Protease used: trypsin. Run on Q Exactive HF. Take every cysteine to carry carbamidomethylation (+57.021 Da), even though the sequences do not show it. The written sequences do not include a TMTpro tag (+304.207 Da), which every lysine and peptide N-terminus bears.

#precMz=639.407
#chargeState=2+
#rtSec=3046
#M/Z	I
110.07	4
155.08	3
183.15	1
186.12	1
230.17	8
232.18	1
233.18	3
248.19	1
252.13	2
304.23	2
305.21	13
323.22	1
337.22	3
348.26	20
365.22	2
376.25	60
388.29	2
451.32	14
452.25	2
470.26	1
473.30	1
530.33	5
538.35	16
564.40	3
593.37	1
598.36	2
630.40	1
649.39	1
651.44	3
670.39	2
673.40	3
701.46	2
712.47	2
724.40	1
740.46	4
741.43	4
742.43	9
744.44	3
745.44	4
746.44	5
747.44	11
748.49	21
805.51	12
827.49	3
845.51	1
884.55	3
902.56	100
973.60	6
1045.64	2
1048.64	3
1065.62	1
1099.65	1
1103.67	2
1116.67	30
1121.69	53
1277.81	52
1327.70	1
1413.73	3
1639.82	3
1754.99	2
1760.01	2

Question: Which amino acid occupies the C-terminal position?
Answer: That is lysine (K).

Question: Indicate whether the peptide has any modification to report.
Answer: No modification to report.

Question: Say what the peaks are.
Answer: 155.08 = internal PG; 252.13 = internal PGP; 305.21 = whole tag; 348.26 = a1; 365.22 = internal PGPL; 376.25 = b1; 451.32 = y1; 452.25 = internal PGPLS; 473.30 = b2; 530.33 = b3; 538.35 = y2; 630.40 = prec-H2O^2; 651.44 = y3; 712.47 = a5; 740.46 = b5; 748.49 = y4; 805.51 = y5; 827.49 = b6; 884.55 = y6-H2O; 902.56 = y6; 1277.81 = prec

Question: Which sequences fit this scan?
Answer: APGPLSK
Posterior probability: 0.99

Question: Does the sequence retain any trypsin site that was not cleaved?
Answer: No.

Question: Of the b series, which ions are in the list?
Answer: b1, b2, b3, b5 and b6.

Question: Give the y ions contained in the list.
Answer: y1, y2, y3, y4, y5 and y6.

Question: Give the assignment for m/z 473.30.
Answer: m/z 473.30 is assigned as b2, that is, the first 2 residues (AP), charge 1+.